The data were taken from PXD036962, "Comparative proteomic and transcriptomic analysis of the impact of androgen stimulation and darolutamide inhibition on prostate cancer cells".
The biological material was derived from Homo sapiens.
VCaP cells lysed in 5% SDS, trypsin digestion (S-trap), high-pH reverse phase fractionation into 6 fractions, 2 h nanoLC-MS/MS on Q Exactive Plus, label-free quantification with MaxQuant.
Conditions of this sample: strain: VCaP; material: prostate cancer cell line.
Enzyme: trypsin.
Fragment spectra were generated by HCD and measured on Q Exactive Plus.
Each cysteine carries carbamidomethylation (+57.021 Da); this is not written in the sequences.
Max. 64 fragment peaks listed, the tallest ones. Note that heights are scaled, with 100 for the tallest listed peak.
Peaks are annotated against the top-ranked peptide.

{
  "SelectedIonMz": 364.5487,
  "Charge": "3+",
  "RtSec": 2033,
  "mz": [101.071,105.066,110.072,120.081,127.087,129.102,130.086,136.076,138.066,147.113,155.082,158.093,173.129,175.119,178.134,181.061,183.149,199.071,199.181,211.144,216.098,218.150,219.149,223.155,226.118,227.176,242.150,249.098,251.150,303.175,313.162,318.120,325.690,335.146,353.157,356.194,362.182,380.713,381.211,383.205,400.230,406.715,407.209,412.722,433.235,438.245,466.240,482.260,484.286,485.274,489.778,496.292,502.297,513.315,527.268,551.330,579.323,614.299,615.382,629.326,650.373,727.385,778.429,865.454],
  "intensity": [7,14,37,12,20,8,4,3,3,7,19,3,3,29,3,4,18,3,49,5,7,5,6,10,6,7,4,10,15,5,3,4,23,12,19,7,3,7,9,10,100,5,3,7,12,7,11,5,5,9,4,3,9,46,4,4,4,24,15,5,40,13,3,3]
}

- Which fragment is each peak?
  400.230  y3
199.181  a2
513.315  y4
650.373  y5
110.072  Imm-H
175.119  y1
325.690  y5^2
353.157  SQH internal
183.149  LP-CO internal
251.150  HL internal
335.146  SQH-H2O internal
433.235  y7^2
466.240  LSQH internal
383.205  y3-NH3
223.155  HL-CO internal
381.211  y6-NH3^2
227.176  b2
216.098  SQ internal
101.071  Imm-Q
226.118  PQ internal
211.144  LP internal
303.175  y2
489.778  y8^2
579.323  b5
551.330  a5
158.093  y1-NH3
496.292  y4-NH3
778.429  y6

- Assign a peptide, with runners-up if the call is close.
  1. LLSQHLPQR: 99%

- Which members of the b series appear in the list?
  b2 and b5.